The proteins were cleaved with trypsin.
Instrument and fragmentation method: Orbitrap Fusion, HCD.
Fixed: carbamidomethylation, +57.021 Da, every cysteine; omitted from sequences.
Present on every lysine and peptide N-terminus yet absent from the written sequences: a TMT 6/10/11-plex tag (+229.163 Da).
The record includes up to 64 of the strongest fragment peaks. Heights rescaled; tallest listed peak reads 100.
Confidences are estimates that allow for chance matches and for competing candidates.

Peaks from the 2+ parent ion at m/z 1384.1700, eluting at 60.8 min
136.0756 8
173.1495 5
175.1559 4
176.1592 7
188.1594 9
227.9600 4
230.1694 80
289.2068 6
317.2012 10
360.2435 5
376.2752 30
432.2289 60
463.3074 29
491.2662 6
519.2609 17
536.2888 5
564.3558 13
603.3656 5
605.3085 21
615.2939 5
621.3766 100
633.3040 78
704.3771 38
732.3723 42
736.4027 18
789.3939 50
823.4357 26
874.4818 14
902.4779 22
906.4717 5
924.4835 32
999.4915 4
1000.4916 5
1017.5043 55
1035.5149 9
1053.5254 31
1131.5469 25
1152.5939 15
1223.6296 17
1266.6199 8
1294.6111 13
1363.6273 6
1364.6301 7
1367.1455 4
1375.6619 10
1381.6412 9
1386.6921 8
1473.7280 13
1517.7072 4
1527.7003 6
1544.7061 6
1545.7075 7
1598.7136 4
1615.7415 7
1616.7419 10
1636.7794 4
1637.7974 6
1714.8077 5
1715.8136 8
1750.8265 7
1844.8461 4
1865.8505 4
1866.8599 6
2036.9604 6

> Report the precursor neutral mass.
With 1.00728 as the proton mass, (m/z − 1.00728) × 2 = 2766.325 Da.

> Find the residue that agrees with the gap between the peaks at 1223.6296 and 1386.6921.
Between the peaks lies a gap of 163.0625, matching tyrosine (Y), for which the residue mass is 163.0633.

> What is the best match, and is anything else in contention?
SDSNVGIDNYSYAVETSDGTSK
Est. probability: 0.99

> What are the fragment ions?
y1 (376.2752), y2 (463.3074), y3 (564.3558), y4 (621.3766), y5 (736.4027), y6 (823.4357), y7 (924.4835), y8 (1053.5254), y9 (1152.5939), y10 (1223.6296), y11 (1386.6921), y12 (1473.7280), y13 (1636.7794), y14 (1750.8265), y15 (1865.8505), b1 (317.2012), b2 (432.2289), b3 (519.2609), b4 (633.3040), b5 (732.3723), b6 (789.3939), b7 (902.4779), b8 (1017.5043), b9 (1131.5469), b10 (1294.6111), b11 (1381.6412), b12 (1544.7061), b13 (1615.7415), b14 (1714.8077), y4-H2O (603.3656), y7-H2O (906.4717), y8-H2O (1035.5149), b4-H2O (615.2939), b8-H2O (999.4915), b11-H2O (1363.6273), b13-NH3 (1598.7136), a1 (289.2068), a3 (491.2662), a4 (605.3085), a5 (704.3771), a7 (874.4818), a10 (1266.6199), prec-NH3^2+ (1375.6619), Y immonium (136.0756), whole tag (230.1694), b8-H2O 13C (1000.4916), b11-H2O 13C (1364.6301), b12 13C (1545.7075), b13 13C (1616.7419), b14 13C (1715.8136), y15 13C (1866.8599)